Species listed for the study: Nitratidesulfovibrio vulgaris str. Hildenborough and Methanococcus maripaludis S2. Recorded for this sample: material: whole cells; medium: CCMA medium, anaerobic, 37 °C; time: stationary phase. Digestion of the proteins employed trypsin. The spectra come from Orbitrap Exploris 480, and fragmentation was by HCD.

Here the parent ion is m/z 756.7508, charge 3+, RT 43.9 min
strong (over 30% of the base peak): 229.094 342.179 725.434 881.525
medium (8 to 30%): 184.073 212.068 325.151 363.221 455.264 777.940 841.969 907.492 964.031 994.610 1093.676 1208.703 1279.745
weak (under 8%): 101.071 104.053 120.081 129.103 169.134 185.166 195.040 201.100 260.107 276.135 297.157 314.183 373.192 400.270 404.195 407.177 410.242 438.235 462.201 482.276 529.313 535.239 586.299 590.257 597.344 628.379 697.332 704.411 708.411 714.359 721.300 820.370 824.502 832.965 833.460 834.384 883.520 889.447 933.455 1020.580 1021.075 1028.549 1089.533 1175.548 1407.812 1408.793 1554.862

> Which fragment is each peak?
101.071 imm(Q) | 104.053 imm(M) | 120.081 imm(F) | 129.103 y1-H2O | 201.100 a2 | 212.068 b2-NH3 | 229.094 b2 | 260.107 internal-MQ | 276.135 internal-QF | 314.183 a3 | 325.151 b3-NH3 | 342.179 b3 | 363.221 y6(2+) | 373.192 internal-LMQ | 400.270 y3 | 404.195 internal-QFQ | 407.177 internal-MQF | 438.235 b4-NH3 | 455.264 b4 | 462.201 internal-FQAD | 482.276 internal-PVER | 529.313 y4 | 535.239 internal-MQFQ | 586.299 b5 | 628.379 y5 | 697.332 b6-NH3 | 704.411 y13(2+) | 708.411 y6-NH3 | 714.359 b6 | 725.434 y6 | 777.940 y14(2+) | 824.502 y7 | 832.965 y15-H2O(2+) | 833.460 y15-NH3(2+) | 841.969 y15(2+) | 881.525 y8 | 907.492 y16(2+) | 964.031 y17(2+) | 994.610 y9 | 1020.580 y18(2+) | 1021.075 y18(2+) M+1 | 1093.676 y10 | 1175.548 b10 | 1208.703 y11 | 1279.745 y12 | 1407.812 y13 | 1554.862 y14

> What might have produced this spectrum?
* NNLLMQFQADVLGVPVERPK, 99%